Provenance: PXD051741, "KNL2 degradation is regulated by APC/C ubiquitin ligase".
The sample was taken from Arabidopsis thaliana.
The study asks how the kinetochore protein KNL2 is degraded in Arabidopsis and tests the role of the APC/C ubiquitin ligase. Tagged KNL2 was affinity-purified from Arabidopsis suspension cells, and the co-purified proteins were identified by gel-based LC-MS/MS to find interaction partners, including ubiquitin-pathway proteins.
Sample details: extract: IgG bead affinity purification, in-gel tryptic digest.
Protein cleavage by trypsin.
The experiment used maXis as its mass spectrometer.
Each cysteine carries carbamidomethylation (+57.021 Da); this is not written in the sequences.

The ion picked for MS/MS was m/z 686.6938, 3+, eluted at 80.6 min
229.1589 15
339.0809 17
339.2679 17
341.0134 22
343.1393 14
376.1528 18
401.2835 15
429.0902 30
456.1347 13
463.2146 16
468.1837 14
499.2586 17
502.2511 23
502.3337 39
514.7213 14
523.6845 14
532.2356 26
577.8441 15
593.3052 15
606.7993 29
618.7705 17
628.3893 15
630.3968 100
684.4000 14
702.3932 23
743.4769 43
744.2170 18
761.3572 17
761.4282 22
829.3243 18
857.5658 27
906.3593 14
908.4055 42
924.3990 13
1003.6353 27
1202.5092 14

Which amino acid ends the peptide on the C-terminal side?
It is arginine (R).

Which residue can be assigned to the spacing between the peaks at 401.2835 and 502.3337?
The interval measures 101.0502 and matches threonine (T), residue mass 101.0477.

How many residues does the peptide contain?
The peptide is 17 residues long.

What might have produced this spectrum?
QVGYTPDYMFLLQTILR - 99%

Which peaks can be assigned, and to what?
{"630.3968": "y5", "743.4769": "y6", "502.3337": "y4", "1003.6353": "y8", "532.2356": "b5-NH3", "376.1528": "int. PDY", "761.3572": "b7", "401.2835": "y3", "1202.5092": "b10", "924.3990": "b8"}

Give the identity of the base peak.
m/z: 630.3968 | Ion: y5 | Description: the last 5 residues (QTILR), charge 1+

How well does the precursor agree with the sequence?
-2.9 ppm, based on a calculated m/z of 686.6958.